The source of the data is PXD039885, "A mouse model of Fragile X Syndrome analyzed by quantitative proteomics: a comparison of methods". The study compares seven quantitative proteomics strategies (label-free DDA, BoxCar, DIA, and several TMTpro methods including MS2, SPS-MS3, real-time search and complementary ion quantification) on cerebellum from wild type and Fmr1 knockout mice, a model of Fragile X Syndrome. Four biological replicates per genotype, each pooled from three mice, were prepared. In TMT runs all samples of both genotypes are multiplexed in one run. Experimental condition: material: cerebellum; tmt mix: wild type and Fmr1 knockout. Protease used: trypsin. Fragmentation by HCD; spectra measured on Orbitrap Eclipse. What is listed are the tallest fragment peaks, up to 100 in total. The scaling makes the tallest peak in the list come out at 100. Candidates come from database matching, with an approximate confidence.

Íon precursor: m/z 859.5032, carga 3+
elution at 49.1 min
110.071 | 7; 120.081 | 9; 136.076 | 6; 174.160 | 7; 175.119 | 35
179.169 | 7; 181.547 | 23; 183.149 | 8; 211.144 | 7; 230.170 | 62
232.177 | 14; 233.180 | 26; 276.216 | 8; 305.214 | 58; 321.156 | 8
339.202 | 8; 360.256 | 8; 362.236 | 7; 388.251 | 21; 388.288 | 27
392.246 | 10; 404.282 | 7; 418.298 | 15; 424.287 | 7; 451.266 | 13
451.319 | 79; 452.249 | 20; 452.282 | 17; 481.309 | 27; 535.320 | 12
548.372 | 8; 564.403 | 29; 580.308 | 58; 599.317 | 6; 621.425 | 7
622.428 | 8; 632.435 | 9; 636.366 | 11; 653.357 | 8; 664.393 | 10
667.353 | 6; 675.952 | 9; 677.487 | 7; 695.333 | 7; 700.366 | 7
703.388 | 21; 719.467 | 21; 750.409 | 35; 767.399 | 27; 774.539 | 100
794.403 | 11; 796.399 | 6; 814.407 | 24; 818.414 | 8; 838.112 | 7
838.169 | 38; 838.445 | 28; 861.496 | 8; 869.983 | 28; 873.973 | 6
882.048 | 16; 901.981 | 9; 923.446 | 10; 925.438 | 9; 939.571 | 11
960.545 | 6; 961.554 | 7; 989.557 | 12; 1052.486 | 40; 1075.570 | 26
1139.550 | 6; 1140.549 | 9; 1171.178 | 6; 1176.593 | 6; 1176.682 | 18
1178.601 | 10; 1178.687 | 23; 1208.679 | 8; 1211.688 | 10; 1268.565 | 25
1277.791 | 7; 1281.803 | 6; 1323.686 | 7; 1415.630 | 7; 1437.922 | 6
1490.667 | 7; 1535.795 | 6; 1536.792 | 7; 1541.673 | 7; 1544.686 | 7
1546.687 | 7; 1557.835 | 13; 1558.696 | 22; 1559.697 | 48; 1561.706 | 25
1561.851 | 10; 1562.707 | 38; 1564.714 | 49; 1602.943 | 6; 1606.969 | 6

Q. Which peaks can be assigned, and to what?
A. 451.319 y1 +K[+304.2071], 564.403 y2 +L, 677.487 y3 +L, 774.539 y4 +P, 632.435 y6++ +GK[+304.2071], 675.952 y7++ +S, 1437.922 y8 +S, 719.467 y8++, 882.048 y11++ +PLD, 452.249 b1 +[+304.2071]-M[+15.9949], 599.317 b2 +F, 700.366 b3 +T, 814.407 b4 +N, 901.981 b11++, 535.320 b2-CH4SO, 636.366 b3-CH4SO, 750.409 b4-CH4SO, 796.399 b4-H2O, 960.545 b6-CH4SO, 1075.570 b7-CH4SO, 838.169 precursor-CH4SO+++, 664.393 internal SSGK[+304.2071], 120.081 F immonium, 305.214 tag ion, 961.554 b6-CH4SO isotope

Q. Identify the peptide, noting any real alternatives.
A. [+304.2071]-M[+15.9949]FTNPLDSSGK[+304.2071]PLLK[+304.2071]
Est. probability: 0.99